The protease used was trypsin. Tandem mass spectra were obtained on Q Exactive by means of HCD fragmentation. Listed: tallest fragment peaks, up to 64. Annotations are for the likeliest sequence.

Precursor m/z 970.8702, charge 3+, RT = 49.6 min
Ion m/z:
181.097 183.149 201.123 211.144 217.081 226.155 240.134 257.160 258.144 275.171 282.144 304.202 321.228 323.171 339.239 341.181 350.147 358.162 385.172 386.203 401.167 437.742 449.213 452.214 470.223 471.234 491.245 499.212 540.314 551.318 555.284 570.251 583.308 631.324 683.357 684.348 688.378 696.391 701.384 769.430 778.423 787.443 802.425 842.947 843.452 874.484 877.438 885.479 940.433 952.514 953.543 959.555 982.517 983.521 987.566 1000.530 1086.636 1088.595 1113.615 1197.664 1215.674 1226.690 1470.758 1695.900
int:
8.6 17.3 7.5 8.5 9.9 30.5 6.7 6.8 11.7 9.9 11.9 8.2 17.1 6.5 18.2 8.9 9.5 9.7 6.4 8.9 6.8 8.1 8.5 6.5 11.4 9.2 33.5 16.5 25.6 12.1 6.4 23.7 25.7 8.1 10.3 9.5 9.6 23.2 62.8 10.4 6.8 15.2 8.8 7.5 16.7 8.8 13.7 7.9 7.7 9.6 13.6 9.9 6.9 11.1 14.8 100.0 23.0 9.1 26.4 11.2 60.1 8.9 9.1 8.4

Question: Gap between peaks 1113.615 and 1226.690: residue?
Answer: Between the peaks lies a gap of 113.075, matching leucine or isoleucine (L/I), for which the residue mass is 113.084.

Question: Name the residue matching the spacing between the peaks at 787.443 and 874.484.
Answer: The match is serine (S): gap 87.041, residue mass 87.032.

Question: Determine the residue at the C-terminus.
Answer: It is lysine (K).

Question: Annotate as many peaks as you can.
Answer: {"275.171": "y2", "491.245": "y4", "701.384": "y6", "802.425": "y7", "1000.530": "y9", "1113.615": "y10", "1226.690": "y11", "1470.758": "y13", "1695.900": "y15", "226.155": "b2", "339.239": "b3", "551.318": "b5", "688.378": "b6", "787.443": "b7", "874.484": "b8", "437.742": "b8^2", "987.566": "b9", "1086.636": "b10", "1215.674": "b11", "778.423": "b14^2", "842.947": "b15^2", "257.160": "y2-H2O", "258.144": "y2-NH3", "386.203": "y3-H2O", "684.348": "y6-NH3", "982.517": "y9-H2O", "321.228": "b3-H2O", "769.430": "b7-H2O", "1197.664": "b11-H2O", "183.149": "internal-PL-CO", "201.123": "internal-SI", "211.144": "internal-PL", "217.081": "internal-SE", "341.181": "internal-PKD", "350.147": "internal-PDH", "358.162": "internal-DEI", "449.213": "internal-PDHV", "470.223": "internal-EPKD", "583.308": "internal-PKDEI", "696.391": "internal-PKDEIL"}

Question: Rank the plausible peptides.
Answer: KPLPDHVSIVEPKDEILPTTPISEQK
Est. probability: 99%
Other possibilities: n/a

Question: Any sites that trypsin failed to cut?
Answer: Number missed: 1, directly after K13.

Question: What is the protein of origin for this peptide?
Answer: Small ribosomal subunit protein uS3 (RPS3, P23396), residues 202 to 227.

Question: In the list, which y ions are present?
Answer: y2, y4, y6, y7, y9, y10, y11, y13 and y15.